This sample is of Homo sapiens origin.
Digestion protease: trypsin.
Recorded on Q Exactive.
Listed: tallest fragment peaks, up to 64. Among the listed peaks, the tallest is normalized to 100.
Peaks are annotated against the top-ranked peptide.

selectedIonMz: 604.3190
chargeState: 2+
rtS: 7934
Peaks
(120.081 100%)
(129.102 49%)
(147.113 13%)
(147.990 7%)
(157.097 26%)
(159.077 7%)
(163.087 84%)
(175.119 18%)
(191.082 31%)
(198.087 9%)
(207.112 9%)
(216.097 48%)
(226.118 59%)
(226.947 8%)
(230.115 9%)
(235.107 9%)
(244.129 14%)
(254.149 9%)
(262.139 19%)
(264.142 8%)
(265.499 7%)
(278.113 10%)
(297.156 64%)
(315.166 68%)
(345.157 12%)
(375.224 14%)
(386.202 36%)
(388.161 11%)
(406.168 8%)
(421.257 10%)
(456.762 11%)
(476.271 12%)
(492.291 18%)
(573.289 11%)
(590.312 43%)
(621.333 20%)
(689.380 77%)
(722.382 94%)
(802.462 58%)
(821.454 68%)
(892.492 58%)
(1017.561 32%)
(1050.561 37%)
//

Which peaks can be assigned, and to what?
imm(F) at 120.081, y1-H2O at 129.102, y1 at 147.113, a1 at 163.087, b1 at 191.082, SQ-H2O internal at 198.087, SQ internal at 216.097, y2-H2O at 244.129, y2 at 262.139, b2 at 278.113, VNT-H2O internal at 297.156, VNT internal at 315.166, y3 at 375.224, b3-H2O at 388.161, b3 at 406.168, y8-H2O 2+ at 456.762, y4 at 476.271, y5-NH3 at 573.289, y5 at 590.312, y6 at 689.380, y7 at 802.462, y9 at 1017.561

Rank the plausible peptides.
[Carbamyl]-FSQIVNTLDK (0.85)

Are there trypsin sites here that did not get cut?
No, none.

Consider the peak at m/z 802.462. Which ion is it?
What appears at m/z 802.462 is y7, namely the last 7 residues (IVNTLDK), charge 1+.

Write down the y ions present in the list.
y1, y2, y3, y4, y5, y6, y7 and y9.